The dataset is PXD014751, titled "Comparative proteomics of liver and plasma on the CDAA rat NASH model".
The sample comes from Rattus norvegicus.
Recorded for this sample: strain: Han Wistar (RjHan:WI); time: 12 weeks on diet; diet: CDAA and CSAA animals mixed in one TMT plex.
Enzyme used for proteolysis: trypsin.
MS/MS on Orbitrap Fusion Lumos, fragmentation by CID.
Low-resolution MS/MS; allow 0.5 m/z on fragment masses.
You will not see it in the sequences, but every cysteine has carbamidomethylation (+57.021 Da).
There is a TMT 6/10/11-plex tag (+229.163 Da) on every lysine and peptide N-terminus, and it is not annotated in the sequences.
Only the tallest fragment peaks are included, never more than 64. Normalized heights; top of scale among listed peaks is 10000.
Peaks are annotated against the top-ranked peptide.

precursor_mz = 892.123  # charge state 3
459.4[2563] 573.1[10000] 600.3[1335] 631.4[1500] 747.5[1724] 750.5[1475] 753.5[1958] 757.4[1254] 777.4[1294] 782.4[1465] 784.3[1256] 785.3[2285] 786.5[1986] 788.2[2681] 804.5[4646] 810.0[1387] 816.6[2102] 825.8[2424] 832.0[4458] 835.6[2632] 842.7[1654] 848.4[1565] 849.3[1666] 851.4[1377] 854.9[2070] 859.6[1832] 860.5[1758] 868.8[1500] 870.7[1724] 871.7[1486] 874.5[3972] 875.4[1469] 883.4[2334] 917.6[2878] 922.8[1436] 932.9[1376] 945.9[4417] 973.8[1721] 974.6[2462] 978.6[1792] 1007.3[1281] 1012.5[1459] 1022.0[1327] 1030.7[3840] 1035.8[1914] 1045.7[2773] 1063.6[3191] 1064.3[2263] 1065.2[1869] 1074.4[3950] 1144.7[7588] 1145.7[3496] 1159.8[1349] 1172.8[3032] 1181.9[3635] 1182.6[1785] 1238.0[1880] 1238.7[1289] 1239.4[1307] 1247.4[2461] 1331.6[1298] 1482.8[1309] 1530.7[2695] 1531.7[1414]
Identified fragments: [(785.3, "y(7)"), (1012.5, "y(10) +GGL"), (1530.7, "y(14)"), (600.3, "b(4)"), (747.5, "b(5) +F"), (804.5, "b(6) +G"), (917.6, "b(7) +I"), (1045.7, "b(8) +Q"), (1144.7, "b(9) +V"), (750.5, "b(12) 2+ +PEE"), (832.0, "b(13) 2+ +Y"), (945.9, "b(16) 2+ +GGL"), (1030.7, "b(18) 2+ +GL"), (1074.4, "b(19) 2+ +S"), (1181.9, "b(21) 2+ +NT"), (1247.4, "b(22) 2+ +M"), (1172.8, "b(21)-H2O 2+"), (459.4, "a(3) or b(7) 2+"), (1145.7, "b(9) 13C"), (1531.7, "y(14) 13C")]
Interpretation: SLGLFGIQVPEEYGGLGLSNTMY (probable)
PTMs: only the fixed ones
Protein match: Complex I assembly factor ACAD9, mitochondrial (Acad9, B1WC61)
Stretches of unproven order: S1-L4, P10-E12, G14-L16, G17-L18, N20-T21